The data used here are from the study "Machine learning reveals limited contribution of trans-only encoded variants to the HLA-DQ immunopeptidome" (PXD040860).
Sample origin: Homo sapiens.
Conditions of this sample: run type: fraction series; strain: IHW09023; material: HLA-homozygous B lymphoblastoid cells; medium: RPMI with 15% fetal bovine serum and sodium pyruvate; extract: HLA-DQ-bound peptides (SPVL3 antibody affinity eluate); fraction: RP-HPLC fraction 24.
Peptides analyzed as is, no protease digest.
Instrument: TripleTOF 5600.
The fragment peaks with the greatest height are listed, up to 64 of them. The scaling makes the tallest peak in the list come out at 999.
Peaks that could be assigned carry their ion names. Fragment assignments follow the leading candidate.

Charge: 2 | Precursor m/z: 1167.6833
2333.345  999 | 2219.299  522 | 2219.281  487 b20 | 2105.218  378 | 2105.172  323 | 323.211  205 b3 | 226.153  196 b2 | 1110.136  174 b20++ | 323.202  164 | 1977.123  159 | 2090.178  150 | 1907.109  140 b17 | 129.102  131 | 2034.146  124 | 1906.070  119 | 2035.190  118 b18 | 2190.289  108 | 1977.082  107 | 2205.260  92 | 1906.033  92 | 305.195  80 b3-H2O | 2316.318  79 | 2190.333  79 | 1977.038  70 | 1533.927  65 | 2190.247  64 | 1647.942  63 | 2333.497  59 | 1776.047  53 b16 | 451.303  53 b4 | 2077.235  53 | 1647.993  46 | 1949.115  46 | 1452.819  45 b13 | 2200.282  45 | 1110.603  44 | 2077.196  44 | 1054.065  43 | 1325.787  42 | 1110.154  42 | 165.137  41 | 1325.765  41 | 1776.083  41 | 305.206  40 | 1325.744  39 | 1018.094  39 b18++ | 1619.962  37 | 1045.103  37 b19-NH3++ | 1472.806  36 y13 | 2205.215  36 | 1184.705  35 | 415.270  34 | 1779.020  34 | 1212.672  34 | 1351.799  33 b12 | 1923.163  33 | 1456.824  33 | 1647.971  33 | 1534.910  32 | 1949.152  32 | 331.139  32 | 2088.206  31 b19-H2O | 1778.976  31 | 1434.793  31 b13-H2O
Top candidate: KPPKPVSKMRMATPLLMQALP
Match confidence: high, 99%
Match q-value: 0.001; Source protein: HLA class II histocompatibility antigen gamma chain (CD74, P04233); Protein positions: 99-119; Protein's organism: Homo sapiens; Observed mass: 2333.352 Da; Stretches of unproven order: K1-P2, P5-K8, M9-A12, P14-L16, A19-L20